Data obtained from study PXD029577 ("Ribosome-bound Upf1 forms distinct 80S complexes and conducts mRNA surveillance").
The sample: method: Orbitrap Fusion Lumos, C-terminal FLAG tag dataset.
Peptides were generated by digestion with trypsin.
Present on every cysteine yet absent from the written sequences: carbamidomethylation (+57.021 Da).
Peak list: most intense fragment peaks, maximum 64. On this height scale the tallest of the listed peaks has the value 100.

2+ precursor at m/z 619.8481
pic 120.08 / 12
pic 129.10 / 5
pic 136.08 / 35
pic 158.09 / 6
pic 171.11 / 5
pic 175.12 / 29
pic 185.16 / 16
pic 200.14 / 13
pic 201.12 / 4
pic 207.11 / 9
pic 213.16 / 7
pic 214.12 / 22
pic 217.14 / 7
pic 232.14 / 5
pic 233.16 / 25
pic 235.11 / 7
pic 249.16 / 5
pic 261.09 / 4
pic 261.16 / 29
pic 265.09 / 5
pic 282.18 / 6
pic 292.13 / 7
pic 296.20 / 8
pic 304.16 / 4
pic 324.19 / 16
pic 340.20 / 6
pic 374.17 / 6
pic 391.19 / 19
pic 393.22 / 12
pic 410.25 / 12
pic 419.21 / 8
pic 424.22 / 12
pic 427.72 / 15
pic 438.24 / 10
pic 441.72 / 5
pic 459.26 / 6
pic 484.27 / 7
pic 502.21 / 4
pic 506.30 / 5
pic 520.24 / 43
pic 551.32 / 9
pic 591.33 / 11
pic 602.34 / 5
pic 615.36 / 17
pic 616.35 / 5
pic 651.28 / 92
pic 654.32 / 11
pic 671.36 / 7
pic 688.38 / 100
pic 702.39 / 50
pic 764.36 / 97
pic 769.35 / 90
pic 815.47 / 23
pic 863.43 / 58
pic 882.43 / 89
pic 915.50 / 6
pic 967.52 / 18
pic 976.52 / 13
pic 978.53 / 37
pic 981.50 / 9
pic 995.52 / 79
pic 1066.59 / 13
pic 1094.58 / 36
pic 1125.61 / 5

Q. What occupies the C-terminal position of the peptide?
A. The residue is arginine (R).

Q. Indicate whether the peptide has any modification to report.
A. No, nothing to report.

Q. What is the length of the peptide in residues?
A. The peptide has 11 residues.

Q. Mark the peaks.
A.
mz,ion
175.12,y1
232.14,y2
459.26,y4
615.36,y6
702.39,y7
815.47,y8
978.53,y9
1125.61,y10
261.16,b2
424.22,b3
158.09,y1-NH3
233.16,a2
120.08,imm(F)
136.08,imm(Y)

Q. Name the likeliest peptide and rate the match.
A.
  LFYLSGVINGR | 99%

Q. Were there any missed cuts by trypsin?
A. It has none.

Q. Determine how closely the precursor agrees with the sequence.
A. The deviation from the calculated m/z of 619.8482 is -0.2 ppm.

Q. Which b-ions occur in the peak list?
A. b2 and b3.

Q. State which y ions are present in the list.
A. y1, y2, y4, y6, y7, y8, y9 and y10.